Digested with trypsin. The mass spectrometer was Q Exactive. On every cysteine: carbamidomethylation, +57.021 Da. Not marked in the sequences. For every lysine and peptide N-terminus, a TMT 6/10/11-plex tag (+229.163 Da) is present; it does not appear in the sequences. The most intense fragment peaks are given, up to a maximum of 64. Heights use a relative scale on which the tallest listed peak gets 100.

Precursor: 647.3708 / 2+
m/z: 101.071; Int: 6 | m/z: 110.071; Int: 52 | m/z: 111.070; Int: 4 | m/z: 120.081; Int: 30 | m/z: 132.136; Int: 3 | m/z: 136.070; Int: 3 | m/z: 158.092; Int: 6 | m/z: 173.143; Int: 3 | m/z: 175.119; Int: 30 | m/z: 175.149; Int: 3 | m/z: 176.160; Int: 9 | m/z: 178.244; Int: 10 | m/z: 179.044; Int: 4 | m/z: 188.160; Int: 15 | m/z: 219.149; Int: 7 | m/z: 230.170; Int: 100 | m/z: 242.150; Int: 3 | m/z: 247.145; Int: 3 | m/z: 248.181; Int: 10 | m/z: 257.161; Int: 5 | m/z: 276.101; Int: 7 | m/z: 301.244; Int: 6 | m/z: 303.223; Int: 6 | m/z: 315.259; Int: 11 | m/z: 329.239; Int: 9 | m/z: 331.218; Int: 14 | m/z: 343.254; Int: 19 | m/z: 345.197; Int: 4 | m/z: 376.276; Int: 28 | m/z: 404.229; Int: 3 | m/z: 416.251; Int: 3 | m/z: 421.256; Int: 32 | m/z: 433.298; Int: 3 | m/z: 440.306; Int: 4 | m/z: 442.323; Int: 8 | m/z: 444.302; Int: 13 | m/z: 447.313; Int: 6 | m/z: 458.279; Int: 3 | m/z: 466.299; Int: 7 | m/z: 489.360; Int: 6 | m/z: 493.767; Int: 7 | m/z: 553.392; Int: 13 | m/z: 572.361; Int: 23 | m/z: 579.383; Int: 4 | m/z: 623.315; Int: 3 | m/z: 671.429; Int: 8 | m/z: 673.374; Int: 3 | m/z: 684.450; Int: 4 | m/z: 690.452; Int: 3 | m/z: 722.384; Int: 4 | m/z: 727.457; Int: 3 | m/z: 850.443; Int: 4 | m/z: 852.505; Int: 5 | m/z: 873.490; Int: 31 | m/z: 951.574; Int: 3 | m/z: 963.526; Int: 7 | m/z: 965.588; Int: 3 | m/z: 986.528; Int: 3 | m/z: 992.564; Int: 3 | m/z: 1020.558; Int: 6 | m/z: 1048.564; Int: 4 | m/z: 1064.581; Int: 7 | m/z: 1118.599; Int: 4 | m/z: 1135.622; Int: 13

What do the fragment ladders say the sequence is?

Taking the precursor at m/z 647.3708 with its charge of 2+, we get a neutral mass of 1292.727 Da.

y series, read from the C-terminus, starting from water plus a proton (19.018):
y1 175.119: +156.101 = R
y3 421.256: +246.137 = maybe F + V; order not shown
y5 623.315: +202.059 = maybe A + M, or D + S; order not shown
y6 722.384: +99.069 = V
y7 850.443: +128.059 = Q
y8 963.526: +113.083 = L/I
Last y -> MH+ (whole peptide): 330.21 = T with the terminal +229.16

From a start of one proton (1.007), the b ions read from the N-terminal end:
b1 331.218: +330.211 = T with the terminal +229.16
b2 444.302: +113.084 = L/I
b3 572.361: +128.059 = Q
b4 671.429: +99.068 = V
b6 873.490: +202.061 = maybe A + M, or D + S; order not shown
b7 1020.558: +147.068 = F
Last b ion to MH+ minus water: 255.17 = maybe R + V; order not shown

Joining the ladders at b 1020.558 and y 175.119: 99.06 = V

From these steps alone: TLQV[202.061]FVR. Read L as L or I.

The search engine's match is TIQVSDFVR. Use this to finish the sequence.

The gap of 202.061 is SD, calculated 202.059.
Peptide mass: 1292.729 Da (calculated).

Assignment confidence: 99%
Annotated peaks:
  101.071 immonium Q
  120.081 immonium F
  158.092 y1-NH3
  175.119 y1
  230.170 cleaved tag
  257.161 y2-NH3
  303.223 a1
  331.218 b1
  404.229 y3-NH3
  421.256 y3
  444.302 b2
  572.361 b3
  623.315 y5
  671.429 b4
  722.384 y6
  850.443 y7
  873.490 b6
  963.526 y8
  992.564 a7
  1020.558 b7